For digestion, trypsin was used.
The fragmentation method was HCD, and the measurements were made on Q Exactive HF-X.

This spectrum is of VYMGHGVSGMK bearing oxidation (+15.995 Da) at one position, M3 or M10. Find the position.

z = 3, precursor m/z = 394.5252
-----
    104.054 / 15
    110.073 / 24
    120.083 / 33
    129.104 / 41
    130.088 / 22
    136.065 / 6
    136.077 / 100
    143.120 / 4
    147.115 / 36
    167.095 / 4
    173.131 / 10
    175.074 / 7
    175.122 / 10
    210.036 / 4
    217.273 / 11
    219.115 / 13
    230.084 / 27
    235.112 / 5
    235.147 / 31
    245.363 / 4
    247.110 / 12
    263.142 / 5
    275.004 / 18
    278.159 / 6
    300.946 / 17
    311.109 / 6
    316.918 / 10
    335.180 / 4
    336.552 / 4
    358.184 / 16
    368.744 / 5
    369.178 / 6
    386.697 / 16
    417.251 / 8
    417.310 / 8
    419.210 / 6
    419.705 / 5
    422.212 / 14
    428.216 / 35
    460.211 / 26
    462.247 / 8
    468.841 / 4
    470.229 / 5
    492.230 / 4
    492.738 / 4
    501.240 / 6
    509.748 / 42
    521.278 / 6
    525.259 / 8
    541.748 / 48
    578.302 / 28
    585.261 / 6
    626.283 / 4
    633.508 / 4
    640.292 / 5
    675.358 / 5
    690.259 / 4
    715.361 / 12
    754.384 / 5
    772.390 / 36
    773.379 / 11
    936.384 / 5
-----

M3 carries the modification: VYM[Oxidation]GHGVSGMK. With the modification on M3 there is a fit to y(8)(2+) at 386.697, y(6) at 578.302 and y(8) at 772.390; with it on M10 there is not.

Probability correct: 99%
Peak assignments: 104.05 (immonium M); 110.07 (immonium H); 129.10 (y(1)-18); 130.09 (y(1)-17); 136.08 (immonium Y); 147.12 (y(1)); 235.15 (a(2)); 263.14 (b(2)); 278.16 (y(2)); 311.11 (int. YM[Oxidation]); 335.18 (y(3)); 358.18 (y(7)(2+)); 386.70 (y(8)(2+)); 422.21 (y(4)); 428.22 (y(9)-64(2+)); 460.21 (y(9)(2+)); 509.75 (y(10)-64(2+)); 521.28 (y(5)); 541.75 (y(10)(2+)); 578.30 (y(6)); 715.36 (y(7)); 754.38 (y(8)-18); 772.39 (y(8))